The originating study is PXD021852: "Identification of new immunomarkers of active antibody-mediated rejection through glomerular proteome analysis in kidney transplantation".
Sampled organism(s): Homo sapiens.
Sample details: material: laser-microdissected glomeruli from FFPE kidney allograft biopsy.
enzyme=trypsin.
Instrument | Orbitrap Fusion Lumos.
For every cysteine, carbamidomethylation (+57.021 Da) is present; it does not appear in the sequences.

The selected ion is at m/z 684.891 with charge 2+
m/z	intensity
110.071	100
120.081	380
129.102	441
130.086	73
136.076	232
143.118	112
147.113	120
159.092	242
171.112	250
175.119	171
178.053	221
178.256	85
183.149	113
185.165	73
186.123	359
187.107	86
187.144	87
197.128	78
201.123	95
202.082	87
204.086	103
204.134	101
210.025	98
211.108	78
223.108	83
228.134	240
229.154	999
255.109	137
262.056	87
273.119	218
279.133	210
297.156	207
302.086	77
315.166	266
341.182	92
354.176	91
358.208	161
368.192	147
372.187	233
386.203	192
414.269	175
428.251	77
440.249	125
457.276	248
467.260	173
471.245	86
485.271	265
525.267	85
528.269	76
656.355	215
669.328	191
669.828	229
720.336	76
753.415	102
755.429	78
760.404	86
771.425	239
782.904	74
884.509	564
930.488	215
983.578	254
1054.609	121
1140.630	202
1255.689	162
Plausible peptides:
- LGGSAVIS(fo)LEGKPL | 85%
PTMs: formylation on S8 | Bonds covered: 9 of 13 | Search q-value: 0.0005 | Source protein: Cofilin-1 (CFL1, P23528) | Residues: 153-166 | Species: Homo sapiens | Neutral mass: 1367.767 Da | Residues the ladder does not order: S8-E10, G11-K12, P13-L14
Peak identities: 229.154 y2, 414.269 y4, 771.425 y7, 884.509 y8, 983.578 y9, 1054.609 y10, 1255.689 y13, 171.112 b2, 228.134 b3, 315.166 b4, 386.203 b5, 485.271 b6, 1140.630 b12, 753.415 y7-H2O, 297.156 b4-H2O, 368.192 b5-H2O, 467.260 b6-H2O, 143.118 a2, 358.208 a5, 457.276 a6, 186.123 internal GK, 202.082 internal GGS, 273.119 internal GGSA, 428.251 internal LEGK, 471.245 internal IS(fo)LE